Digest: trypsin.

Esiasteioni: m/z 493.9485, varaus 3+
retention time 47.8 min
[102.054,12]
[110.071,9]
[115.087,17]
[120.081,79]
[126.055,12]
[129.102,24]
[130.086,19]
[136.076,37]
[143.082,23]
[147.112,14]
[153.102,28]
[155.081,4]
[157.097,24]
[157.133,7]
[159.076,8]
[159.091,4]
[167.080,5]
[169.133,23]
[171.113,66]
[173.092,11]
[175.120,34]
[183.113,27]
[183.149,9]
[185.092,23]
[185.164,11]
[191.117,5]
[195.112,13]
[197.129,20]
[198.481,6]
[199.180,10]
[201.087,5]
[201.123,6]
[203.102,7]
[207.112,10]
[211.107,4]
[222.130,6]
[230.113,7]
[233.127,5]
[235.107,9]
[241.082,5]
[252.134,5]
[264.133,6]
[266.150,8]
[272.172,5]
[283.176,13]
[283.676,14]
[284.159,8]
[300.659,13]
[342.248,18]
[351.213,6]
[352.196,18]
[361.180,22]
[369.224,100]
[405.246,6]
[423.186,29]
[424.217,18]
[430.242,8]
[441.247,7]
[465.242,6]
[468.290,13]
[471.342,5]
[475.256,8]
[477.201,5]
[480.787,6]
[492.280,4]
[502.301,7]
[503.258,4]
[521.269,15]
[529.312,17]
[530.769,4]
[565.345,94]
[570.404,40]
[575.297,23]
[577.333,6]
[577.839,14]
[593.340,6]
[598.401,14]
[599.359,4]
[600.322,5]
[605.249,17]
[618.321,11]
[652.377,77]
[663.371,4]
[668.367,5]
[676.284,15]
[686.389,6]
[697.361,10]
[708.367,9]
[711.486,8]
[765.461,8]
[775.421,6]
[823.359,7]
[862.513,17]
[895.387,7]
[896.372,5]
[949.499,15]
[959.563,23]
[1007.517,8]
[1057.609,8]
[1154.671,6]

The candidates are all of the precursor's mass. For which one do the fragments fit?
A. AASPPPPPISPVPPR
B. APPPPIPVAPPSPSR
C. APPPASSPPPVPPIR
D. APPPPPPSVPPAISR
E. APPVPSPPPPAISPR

A, namely AASPPPPPISPVPPR. The matched b and y ions number 16 for A, 2 for B, 4 for C, 2 for D and 4 for E.

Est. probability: 99%
Peaks accounted for: 175.120 -> y1; 272.172 -> y2; 369.224 -> y3; 468.290 -> y4; 565.345 -> y5; 283.176 -> y5^2; 652.377 -> y6; 765.461 -> y7; 862.513 -> y8; 959.563 -> y9; 577.333 -> y11^2; 143.082 -> b2; 230.113 -> b3; 424.217 -> b5; 521.269 -> b6; 618.321 -> b7; 351.213 -> y3-H2O; 352.196 -> y3-NH3; 503.258 -> b6-H2O; 600.322 -> b7-H2O; 697.361 -> b8-H2O; 115.087 -> a2; 266.150 -> int(SPV-H2O); 284.159 -> int(SPV); 405.246 -> int(PPPI); 492.280 -> int(PPPIS); 502.301 -> int(PPPPI)